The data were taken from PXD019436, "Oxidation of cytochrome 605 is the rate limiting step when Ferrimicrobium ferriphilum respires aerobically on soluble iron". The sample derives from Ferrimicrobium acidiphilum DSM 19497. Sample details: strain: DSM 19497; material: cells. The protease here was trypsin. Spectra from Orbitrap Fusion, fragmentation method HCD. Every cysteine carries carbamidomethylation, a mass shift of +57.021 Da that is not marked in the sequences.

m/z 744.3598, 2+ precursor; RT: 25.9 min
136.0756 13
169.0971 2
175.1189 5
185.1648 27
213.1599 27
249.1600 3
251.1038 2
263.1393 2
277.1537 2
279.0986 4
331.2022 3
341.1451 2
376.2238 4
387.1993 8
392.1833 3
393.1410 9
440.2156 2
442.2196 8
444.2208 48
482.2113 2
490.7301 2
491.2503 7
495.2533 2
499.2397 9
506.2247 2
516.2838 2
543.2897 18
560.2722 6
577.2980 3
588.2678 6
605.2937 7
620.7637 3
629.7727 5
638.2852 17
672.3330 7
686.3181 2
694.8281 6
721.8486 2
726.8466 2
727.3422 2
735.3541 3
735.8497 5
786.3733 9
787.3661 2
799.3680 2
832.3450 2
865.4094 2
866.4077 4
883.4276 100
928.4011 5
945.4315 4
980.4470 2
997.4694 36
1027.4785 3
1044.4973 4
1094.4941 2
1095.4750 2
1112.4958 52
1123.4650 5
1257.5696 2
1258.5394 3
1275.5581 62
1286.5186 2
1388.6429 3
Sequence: VLYDNPNEVGPDR (prob. 99%)
Modifications: none; Error: -0.1 ppm; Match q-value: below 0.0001; Source protein: Type III pantothenate kinase (coaX, A0A0D8FUN5); Protein positions: 112-124; Protein's organism: Ferrimicrobium acidiphilum; Neutral mass: 1486.705 Da; Residues whose order the peaks leave open: P11-D12
Assignments: 136.0756 -> imm(Y); 175.1189 -> y1; 185.1648 -> a2; 213.1599 -> b2; 249.1600 -> internal LY-CO; 251.1038 -> internal YD-CO; 277.1537 -> internal LY; 279.0986 -> internal YD; 341.1451 -> internal PNE; 376.2238 -> b3; 387.1993 -> y3; 392.1833 -> internal LYD; 393.1410 -> internal YDN; 440.2156 -> internal PNEV; 442.2196 -> y8++; 444.2208 -> y4; 490.7301 -> y9-NH3++; 491.2503 -> b4; 499.2397 -> y9++; 506.2247 -> internal LYDN; 543.2897 -> y5; 577.2980 -> a5; 588.2678 -> b5-NH3; 605.2937 -> b5; 629.7727 -> y11-NH3++; 638.2852 -> y11++; 672.3330 -> y6; 686.3181 -> y12-NH3++; 694.8281 -> y12++; 735.3541 -> precursor-H2O++; 735.8497 -> precursor-NH3++; 786.3733 -> y7; 799.3680 -> b7-NH3; 865.4094 -> y8-H2O; 866.4077 -> y8-NH3; 883.4276 -> y8; 928.4011 -> b8-NH3; 945.4315 -> b8; 980.4470 -> y9-NH3; 997.4694 -> y9; 1027.4785 -> b9-NH3; 1044.4973 -> b9; 1094.4941 -> y10-H2O; 1095.4750 -> y10-NH3; 1112.4958 -> y10; 1258.5394 -> y11-NH3; 1275.5581 -> y11; 1388.6429 -> y12